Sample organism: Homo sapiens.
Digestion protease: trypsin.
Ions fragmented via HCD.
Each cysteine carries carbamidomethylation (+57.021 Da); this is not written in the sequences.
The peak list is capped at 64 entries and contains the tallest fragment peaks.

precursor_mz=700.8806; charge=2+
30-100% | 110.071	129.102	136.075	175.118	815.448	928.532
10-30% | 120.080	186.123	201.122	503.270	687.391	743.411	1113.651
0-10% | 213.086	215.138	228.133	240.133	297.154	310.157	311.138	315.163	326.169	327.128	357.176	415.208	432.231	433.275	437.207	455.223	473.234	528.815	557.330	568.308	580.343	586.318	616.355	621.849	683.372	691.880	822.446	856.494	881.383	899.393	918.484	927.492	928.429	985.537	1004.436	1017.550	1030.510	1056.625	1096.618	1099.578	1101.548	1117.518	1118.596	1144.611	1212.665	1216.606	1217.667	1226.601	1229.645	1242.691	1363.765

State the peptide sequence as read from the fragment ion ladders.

Precursor record: m/z 700.8806 | charge 2+ | neutral mass 1399.747 Da.

y ions, from the C-terminus, starting at water plus a proton (19.018):
y1 175.118: +156.100 = R
y3 432.231: +257.113 = a gap (could be A + W, or E + Q, in either order)
y4 503.270: +71.039 = A
y5 616.355: +113.085 = L/I
y6 687.391: +71.036 = A
y7 815.448: +128.057 = Q
y8 928.532: +113.084 = L/I
y9 1056.625: +128.093 = K
y10 1113.651: +57.026 = G
y11 1242.691: +129.040 = E
MH+ exceeds the last y ion by 158.06, corresponding to a gap (could be A + S, or G + T, in either order)

b ions, from the N-terminus, starting at a proton (1.007):
b? 473.234: +472.227 = a gap, not read here
b? 586.318: +113.084 = L/I

Putting the steps together: [158.06 Da]EGKLQALA[257.113 Da]R. This is not a full sequence. Leu and Ile weigh the same, so both are written L.

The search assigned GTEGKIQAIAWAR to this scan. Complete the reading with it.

158.06 Da is GT, whose residues add up to 158.069.
257.113 Da is WA, whose residues add up to 257.116.
Calculated mass 1399.757 Da; observed 1399.747 Da.

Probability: 99%
What each peak is:
175.118 y(1)
432.231 y(3)
503.270 y(4)
616.355 y(5)
687.391 y(6)
815.448 y(7)
928.532 y(8)
1056.625 y(9)
528.815 y(9)++
1113.651 y(10)
557.330 y(10)++
1242.691 y(11)
621.849 y(11)++
473.234 b(5)
586.318 b(6)
415.208 y(3)-NH3
1096.618 y(10)-NH3
327.128 b(4)-H2O
455.223 b(5)-H2O
568.308 b(6)-H2O
691.880 prec-H2O++
297.154 internal EGK-H2O
315.163 internal EGK